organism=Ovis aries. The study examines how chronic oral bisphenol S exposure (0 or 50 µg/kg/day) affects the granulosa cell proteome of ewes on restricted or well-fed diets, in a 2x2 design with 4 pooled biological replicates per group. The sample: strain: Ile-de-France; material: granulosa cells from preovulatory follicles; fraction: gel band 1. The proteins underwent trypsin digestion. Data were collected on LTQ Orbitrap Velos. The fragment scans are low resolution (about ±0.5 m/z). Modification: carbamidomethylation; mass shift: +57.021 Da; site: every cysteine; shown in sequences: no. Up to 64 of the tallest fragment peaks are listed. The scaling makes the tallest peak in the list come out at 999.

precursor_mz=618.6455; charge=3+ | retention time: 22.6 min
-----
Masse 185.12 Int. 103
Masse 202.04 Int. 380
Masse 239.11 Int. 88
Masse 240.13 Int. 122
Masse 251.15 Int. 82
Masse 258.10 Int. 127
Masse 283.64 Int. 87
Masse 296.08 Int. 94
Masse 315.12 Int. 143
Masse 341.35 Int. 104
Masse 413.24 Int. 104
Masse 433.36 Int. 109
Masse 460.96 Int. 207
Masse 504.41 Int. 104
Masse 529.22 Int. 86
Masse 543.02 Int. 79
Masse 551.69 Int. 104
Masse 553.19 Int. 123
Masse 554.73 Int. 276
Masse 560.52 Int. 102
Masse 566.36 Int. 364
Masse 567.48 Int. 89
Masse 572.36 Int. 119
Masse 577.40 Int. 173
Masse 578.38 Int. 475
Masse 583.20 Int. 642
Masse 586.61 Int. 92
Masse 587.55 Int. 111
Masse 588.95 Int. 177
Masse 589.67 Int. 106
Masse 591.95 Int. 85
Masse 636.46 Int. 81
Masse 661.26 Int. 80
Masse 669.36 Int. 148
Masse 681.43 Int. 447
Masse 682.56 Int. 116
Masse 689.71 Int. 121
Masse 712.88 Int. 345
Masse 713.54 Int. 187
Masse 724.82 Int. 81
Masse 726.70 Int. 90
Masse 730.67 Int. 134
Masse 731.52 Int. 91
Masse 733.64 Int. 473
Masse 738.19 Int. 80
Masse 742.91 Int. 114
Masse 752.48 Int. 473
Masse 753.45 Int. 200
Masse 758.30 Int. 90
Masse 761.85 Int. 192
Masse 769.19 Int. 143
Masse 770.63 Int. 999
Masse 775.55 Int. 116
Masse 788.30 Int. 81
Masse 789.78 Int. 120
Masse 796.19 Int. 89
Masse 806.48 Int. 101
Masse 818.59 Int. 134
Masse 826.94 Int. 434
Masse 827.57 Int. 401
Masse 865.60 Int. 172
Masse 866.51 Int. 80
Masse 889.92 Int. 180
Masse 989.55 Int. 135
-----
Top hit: SNLDSSKQELADYKQK (0.99)
Modifications: none; Chemical formula: C78H128N22O30; Precursor error: -1.1 ppm; Matched intensity: 45%; Bonds covered: 9 of 15; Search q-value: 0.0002; Stretches of unproven order: S1-N2, S6-E9, K14-K16
Fragment annotation: y_13++ (770.63), b_11-H2O++ (578.38), y_6+ (752.48), y_5+ (681.43), y_14++ (826.94), y_4+ (566.36), y_12++ (712.88), y_6+ 13C (753.45), y_7+ (865.60), y_11++ (669.36), b_9+ (989.55), y_5+ 13C (682.56), b_11++ (587.55), y_7++ (433.36), y_5++ (341.35), b_4-NH3+ (413.24), b_2-NH3+ (185.12), b_13++ (726.70), y_4+ 13C (567.48), y_7+ 13C (866.51), y_11-NH3++ (661.26), b_10-H2O++ (543.02)